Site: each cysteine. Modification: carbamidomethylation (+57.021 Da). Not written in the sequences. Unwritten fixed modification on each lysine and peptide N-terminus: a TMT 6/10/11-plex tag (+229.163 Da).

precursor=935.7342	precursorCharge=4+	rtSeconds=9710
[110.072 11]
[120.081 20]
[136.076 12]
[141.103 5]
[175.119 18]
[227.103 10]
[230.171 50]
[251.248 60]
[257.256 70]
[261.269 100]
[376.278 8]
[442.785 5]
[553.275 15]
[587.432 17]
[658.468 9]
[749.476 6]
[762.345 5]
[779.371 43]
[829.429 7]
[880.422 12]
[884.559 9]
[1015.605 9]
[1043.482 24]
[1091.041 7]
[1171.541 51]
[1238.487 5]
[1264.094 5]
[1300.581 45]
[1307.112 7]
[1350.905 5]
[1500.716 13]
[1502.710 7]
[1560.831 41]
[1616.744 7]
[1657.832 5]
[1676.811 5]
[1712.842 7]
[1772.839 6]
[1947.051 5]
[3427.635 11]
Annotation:
120.081: imm(F)
136.076: imm(Y)
175.119: y1
227.103: internal-PE
230.171: intact tag
442.785: b4++
553.275: y4
587.432: b1
658.468: b2
762.345: y6-NH3
779.371: y6
829.429: y12++
880.422: y7
884.559: b4
1015.605: b5
1043.482: y8
1171.541: y10
1300.581: y11
1560.831: b10
1657.832: y12
First choice: KAPEMLSTEDFFLDKEGAYTPEQSYR (0.99)
Molecular formula: C160[13C]12H262N35[15N]3O52S
Precursor mass error: +0.5 ppm
From protein: Uncharacterized protein (MGAL_10B015569, A0A8B6ES39)
Species: Mytilus galloprovincialis
Precursor neutral mass: 3738.908 Da

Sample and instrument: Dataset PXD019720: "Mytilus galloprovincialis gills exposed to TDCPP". The sample comes from Mytilus galloprovincialis. Recorded for this sample: run type: fraction series; material: gills; mixed conditions: control, solvent control (acetone) and TDCPP 10 µg/L at 7 and 28 days; extract: high pH reversed-phase peptide fraction; fraction: fraction 5. Digestion of the proteins employed trypsin. MS used: LTQ Orbitrap Elite.